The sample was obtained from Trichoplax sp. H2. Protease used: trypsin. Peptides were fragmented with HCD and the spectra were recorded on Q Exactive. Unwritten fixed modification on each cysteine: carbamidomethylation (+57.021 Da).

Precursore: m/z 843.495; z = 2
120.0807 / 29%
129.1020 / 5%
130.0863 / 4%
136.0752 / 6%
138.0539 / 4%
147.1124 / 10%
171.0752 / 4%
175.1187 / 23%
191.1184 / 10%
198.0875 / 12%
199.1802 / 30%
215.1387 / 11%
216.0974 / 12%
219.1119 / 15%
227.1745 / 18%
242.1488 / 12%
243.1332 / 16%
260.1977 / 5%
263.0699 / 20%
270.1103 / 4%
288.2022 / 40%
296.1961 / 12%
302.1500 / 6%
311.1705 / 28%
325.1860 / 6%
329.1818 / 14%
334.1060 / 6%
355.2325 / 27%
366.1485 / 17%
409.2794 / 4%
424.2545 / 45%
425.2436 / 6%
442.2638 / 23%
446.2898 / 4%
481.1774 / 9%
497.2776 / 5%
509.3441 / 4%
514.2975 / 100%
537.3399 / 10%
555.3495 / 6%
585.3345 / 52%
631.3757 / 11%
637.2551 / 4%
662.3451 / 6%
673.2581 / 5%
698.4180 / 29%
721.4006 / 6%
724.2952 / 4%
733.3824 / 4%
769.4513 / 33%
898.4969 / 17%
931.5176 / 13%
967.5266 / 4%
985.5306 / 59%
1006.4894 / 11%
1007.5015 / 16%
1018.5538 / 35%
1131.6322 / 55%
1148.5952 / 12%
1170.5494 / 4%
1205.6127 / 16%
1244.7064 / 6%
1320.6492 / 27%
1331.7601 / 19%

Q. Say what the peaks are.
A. 1131.6322 y11, 424.2545 b4-H2O, 1018.5538 y10, 199.1802 a2, 311.1705 internal IQS-H2O, 355.2325 b3, 442.2638 b4, 1331.7601 y13, 227.1745 b2, 329.1818 internal IQS, 931.5176 y9, 631.3757 y6, 537.3399 b5-H2O, 147.1124 y1, 555.3495 b5, 1244.7064 y12, 721.4006 y14-H2O^2, 425.2436 b4-NH3, 260.1977 y2, 129.1020 y1-H2O, 130.0863 y1-NH3

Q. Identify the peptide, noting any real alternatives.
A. IIQSIISSNVNASVLK
Probability: 0.99
Alternative assignments: none found
Further peaks fit a co-eluting peptide: FAM[Oxidation]DGYSEALAPELR (2+, m/z 843.40): 175.1187 y1, 219.1119 b2, 288.2022 y2, 366.1485 b3, 514.2975 y4, 585.3345 y5, 698.4180 y6, 769.4513 y7, 898.4969 y8, 985.5306 y9, 1148.5952 y10, 1205.6127 y11